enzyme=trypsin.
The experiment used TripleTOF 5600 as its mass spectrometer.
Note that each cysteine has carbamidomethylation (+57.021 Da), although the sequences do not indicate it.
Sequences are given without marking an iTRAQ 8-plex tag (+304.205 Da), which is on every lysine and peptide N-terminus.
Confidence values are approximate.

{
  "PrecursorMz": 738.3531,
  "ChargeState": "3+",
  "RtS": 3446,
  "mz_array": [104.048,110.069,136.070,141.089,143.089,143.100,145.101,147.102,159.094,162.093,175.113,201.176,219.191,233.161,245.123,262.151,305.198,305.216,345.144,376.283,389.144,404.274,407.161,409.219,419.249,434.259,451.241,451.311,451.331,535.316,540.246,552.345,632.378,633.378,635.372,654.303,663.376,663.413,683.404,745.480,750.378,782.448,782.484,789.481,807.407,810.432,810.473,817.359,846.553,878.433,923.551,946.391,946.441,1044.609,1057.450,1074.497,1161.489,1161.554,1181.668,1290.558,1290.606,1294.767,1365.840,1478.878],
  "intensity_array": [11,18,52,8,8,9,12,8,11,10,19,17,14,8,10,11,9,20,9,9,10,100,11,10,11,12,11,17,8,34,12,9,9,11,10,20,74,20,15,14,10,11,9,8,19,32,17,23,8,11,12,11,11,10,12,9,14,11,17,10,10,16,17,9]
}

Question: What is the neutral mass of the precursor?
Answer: Result 2212.037 Da; calc: (m/z − 1.00728) × 3.

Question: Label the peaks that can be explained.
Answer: 262.15 is y2 +SR | 409.22 is y3 +F | 540.25 is y4 +M | 654.30 is y5 +N | 817.36 is y6 +Y | 946.39 is y7 +E | 1161.49 is y9 +SQ | 1290.56 is y10 +E | 404.27 is b1 +V | 535.32 is b2 +M | 663.38 is b3 +Q | 810.43 is b4 +F | 245.12 is y2-17 | 1057.45 is y8-17 | 376.28 is a1 | 635.37 is a3 | 782.45 is a4

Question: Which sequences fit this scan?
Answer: VMQFLESQEYNMFSR, probability 99%

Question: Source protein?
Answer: ArsA/GET3 Anion-transporting ATPase-like domain-containing protein (Ahy_A03g016915, A0A445E4P9), residues 202 to 216; the same sequence is also encoded elsewhere (other genes: 1).

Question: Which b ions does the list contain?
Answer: b1, b2, b3 and b4.

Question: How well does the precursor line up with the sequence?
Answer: The calculated m/z is 738.3606, so the error is -10.2 ppm.